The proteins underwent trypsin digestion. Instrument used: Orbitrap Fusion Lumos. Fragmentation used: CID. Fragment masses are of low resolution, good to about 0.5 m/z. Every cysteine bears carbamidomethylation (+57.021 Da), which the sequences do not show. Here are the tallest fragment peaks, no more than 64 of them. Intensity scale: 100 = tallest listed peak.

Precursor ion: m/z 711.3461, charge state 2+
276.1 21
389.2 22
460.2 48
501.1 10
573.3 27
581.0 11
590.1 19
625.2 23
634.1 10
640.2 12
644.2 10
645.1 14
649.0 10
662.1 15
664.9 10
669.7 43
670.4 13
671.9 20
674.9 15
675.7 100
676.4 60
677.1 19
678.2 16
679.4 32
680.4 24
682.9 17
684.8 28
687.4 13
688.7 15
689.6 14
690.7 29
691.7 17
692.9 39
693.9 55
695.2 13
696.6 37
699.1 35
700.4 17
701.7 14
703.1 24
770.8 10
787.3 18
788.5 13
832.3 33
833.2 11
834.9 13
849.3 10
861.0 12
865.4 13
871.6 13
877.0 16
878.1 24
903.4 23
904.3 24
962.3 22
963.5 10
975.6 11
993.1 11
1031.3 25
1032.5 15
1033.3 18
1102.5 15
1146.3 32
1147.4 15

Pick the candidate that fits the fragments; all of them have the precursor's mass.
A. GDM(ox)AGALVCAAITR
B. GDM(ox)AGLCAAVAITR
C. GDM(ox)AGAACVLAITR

Candidate C.

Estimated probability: 0.99
Assigned peaks: y2 276.1, y3 389.2, y4 460.2, b6-H2O 501.1, y5 573.3, b7 590.1, y12(2+) 625.2, y13(2+) 682.9, y7 832.3, y7+i 833.2, b9 849.3, y8 903.4, b10 962.3, b10+i 963.5, b11 1033.3, y11 1102.5, b12 1146.3, b12+i 1147.4